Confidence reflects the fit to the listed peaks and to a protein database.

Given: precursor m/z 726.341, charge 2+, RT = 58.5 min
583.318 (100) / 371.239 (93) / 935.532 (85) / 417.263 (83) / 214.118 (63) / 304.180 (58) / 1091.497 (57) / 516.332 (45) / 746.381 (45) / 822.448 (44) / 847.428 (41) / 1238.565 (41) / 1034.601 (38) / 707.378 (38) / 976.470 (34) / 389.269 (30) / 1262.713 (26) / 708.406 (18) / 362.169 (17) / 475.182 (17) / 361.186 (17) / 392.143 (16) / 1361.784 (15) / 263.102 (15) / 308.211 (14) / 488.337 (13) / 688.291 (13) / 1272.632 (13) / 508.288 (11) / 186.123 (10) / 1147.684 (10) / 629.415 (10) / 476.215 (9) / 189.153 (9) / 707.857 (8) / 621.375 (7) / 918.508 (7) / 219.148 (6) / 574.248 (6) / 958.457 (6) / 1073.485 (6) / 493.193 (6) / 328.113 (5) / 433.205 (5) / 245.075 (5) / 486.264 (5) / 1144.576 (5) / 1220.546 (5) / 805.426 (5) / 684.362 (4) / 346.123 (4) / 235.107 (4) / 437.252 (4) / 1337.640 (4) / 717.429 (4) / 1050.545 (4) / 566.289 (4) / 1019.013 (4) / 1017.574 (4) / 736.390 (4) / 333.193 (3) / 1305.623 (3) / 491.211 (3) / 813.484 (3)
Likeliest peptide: (+43.01)-AVFDETYPDPVR [0.99]
Elemental formula: C65H94N16O22 | Calculated mass: 1450.6729 Da | Neutral mass: 1450.667 Da
Peak identities:
583.318 (100) "y5" / 371.239 (93) "y3" / 935.532 (85) "?" / 417.263 (83) "?" / 214.118 (63) "b2" / 304.180 (58) "?" / 1091.497 (57) "y9" / 516.332 (45) "?" / 746.381 (45) "y6" / 822.448 (44) "?" / 847.428 (41) "y7" / 1238.565 (41) "y10" / 1034.601 (38) "?" / 707.378 (38) "?" / 976.470 (34) "y8" / 389.269 (30) "?" / 1262.713 (26) "?" / 708.406 (18) "?" / 362.169 (17) "internal-VFD" / 475.182 (17) "?" / 361.186 (17) "b3" / 392.143 (16) "internal-FDE" / 1361.784 (15) "?" / 263.102 (15) "internal-FD" / 308.211 (14) "?" / 488.337 (13) "?" / 688.291 (13) "b6-H2O" / 1272.632 (13) "?" / 508.288 (11) "?" / 186.123 (10) "a2" / 1147.684 (10) "?" / 629.415 (10) "?" / 476.215 (9) "b4" / 189.153 (9) "?" / 707.857 (8) "?" / 621.375 (7) "?" / 918.508 (7) "?" / 219.148 (6) "?" / 574.248 (6) "?" / 958.457 (6) "y8-H2O" / 1073.485 (6) "y9-H2O" / 493.193 (6) "internal-FDET" / 328.113 (5) "internal-DET-H2O" / 433.205 (5) "?" / 245.075 (5) "internal-DE" / 486.264 (5) "y4" / 1144.576 (5) "?" / 1220.546 (5) "y10-H2O" / 805.426 (5) "?" / 684.362 (4) "?" / 346.123 (4) "internal-DET" / 235.107 (4) "internal-FD-CO" / 437.252 (4) "?" / 1337.640 (4) "y11" / 717.429 (4) "?" / 1050.545 (4) "?" / 566.289 (4) "y5-NH3" / 1019.013 (4) "?" / 1017.574 (4) "?" / 736.390 (4) "?" / 333.193 (3) "a3" / 1305.623 (3) "?" / 491.211 (3) "internal-VFDE" / 813.484 (3) "?"

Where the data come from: The sample was obtained from Homo sapiens. Experimental condition: strain: BT-474; material: cultured breast cancer cells; extract: full proteome, hydrophilic strong anion exchange fractionation; fraction: 17. Digest: trypsin. Fragmentation: HCD.